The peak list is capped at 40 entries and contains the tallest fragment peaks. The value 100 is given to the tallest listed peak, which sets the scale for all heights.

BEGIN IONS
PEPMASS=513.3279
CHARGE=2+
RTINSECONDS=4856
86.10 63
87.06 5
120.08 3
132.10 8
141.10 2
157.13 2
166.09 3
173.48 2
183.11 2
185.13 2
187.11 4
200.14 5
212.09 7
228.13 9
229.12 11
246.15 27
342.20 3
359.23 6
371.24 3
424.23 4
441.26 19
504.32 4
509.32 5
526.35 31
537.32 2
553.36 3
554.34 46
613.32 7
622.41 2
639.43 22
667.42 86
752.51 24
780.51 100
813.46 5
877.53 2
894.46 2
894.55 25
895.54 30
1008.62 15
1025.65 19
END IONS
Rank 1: RNGLLLLNL (60%); RVANILINL (30%)
More than one peptide fits the precursor and some of the fragments.
Interpreted peaks, taking the likeliest candidate:
132.10 → y1
246.15 → y2
359.23 → y3
441.26 → b4
554.34 → b5
667.42 → b6
780.51 → b7
894.55 → b8
228.13 → y2-H2O
229.12 → y2-NH3
342.20 → y3-NH3
424.23 → b4-NH3
537.32 → b5-NH3
877.53 → b8-NH3
526.35 → a5
639.43 → a6
752.51 → a7
504.32 → prec-H2O 2+
1025.65 → prec
86.10 → imm. L/I
87.06 → imm. N

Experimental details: This sample is of Homo sapiens origin. Conditions of this sample: run type: fraction series; strain: SK-N-MC expressing HLA-A*02:01; material: cells; health: Ewing sarcoma; treatment: untreated; extract: HLA class I peptides (bb7.2 immunoprecipitation); fraction: 2. The peptides under study were measured in the absence of a protease digestion step. Acquisition was done on Orbitrap Fusion.